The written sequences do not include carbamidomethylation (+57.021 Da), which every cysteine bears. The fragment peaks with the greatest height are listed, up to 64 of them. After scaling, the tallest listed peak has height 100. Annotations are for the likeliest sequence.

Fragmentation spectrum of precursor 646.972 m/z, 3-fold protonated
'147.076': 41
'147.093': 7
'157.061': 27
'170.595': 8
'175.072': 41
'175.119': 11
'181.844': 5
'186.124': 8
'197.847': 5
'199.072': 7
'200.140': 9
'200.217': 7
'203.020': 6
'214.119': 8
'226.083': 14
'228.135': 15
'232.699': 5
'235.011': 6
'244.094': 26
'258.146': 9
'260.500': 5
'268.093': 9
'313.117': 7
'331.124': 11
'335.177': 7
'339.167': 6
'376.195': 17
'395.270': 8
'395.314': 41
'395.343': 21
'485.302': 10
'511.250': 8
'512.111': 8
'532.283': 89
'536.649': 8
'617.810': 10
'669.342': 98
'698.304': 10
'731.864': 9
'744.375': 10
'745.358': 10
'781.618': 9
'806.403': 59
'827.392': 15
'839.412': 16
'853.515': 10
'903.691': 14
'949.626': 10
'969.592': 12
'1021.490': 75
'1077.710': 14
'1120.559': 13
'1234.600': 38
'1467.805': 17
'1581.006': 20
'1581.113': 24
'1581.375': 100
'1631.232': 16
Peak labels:
- y1 +R, 175.119
- y3 +NS, 376.195
- y5 +GV, 532.283
- y6 +H, 669.342
- y6++, 335.177
- y7 +H, 806.403
- y9 +SQ, 1021.490
- y9++, 511.250
- y10 +V, 1120.559
- y11 +N, 1234.600
- y11++, 617.810
- y15++, 839.412
- b2 +SS, 175.072
- b2-H2O, 157.061
- b3-H2O, 244.094
- b4-H2O, 331.124
- a2, 147.076
- int(NV-CO), 186.124
- int(NL-CO), 200.140
- int(NV), 214.119
- int(NL), 228.135
Call: SSSSENLNVSQHHGVNSR [firm]
Modified residues: none | Theoretical neutral mass: 1937.8940 Da | Bond coverage: 10 of 17 | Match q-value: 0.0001 | Observed mass: 1937.894 Da

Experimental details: Taxon: Schistosoma mansoni. Sample details: material: esophageal fragment; time: adult, 45 days after mouse infection. The digest was prepared with trypsin.